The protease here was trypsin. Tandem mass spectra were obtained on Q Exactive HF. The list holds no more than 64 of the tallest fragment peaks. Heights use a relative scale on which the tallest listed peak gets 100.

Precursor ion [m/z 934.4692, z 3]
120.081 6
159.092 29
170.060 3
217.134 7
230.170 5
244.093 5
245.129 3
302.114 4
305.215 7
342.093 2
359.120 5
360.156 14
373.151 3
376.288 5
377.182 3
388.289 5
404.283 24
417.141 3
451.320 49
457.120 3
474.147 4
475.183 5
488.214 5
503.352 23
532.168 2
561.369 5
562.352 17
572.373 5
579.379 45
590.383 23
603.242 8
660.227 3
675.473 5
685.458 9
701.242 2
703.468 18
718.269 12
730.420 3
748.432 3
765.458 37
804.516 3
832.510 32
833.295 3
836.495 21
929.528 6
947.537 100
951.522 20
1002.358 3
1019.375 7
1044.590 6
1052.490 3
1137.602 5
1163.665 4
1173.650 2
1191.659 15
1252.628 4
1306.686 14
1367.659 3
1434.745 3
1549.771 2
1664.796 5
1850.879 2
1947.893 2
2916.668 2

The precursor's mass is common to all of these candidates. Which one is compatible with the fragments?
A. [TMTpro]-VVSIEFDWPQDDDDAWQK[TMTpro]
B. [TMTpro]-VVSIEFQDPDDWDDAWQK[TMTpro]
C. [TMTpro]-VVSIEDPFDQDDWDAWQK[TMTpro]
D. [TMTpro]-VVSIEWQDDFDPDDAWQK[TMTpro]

The answer is C. The counts of b and y ions that match are 11 for A, 15 for B, 21 for C and 11 for D.

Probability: 99%
Peak annotations:
m/z 451.320: y1
m/z 579.379: y2
m/z 765.458: y3
m/z 836.495: y4
m/z 951.522: y5
m/z 1137.602: y6
m/z 1252.628: y7
m/z 1367.659: y8
m/z 404.283: b1
m/z 503.352: b2
m/z 590.383: b3
m/z 703.468: b4
m/z 832.510: b5
m/z 947.537: b6
m/z 1044.590: b7
m/z 1191.659: b8
m/z 1306.686: b9
m/z 1434.745: b10
m/z 1549.771: b11
m/z 1664.796: b12
m/z 1850.879: b13
m/z 561.369: y2-H2O
m/z 562.352: y2-NH3
m/z 748.432: y3-NH3
m/z 572.373: b3-H2O
m/z 685.458: b4-H2O
m/z 929.528: b6-H2O
m/z 1173.650: b8-H2O
m/z 1947.893: b14-H2O
m/z 376.288: a1
m/z 675.473: a4
m/z 804.516: a5
m/z 1163.665: a8
m/z 217.134: int(PF-CO)
m/z 244.093: int(DQ)
m/z 245.129: int(PF)
m/z 302.114: int(DW)
m/z 359.120: int(DQD)
m/z 360.156: int(DPF)
m/z 373.151: int(WDA)
m/z 417.141: int(DDW)
m/z 474.147: int(DQDD)
m/z 475.183: int(DPFD)
m/z 488.214: int(PFDQ)
m/z 532.168: int(DDWD)
m/z 603.242: int(PFDQD)
m/z 718.269: int(PFDQDD)
m/z 120.081: immonium F
m/z 159.092: immonium W
m/z 305.215: cleaved tag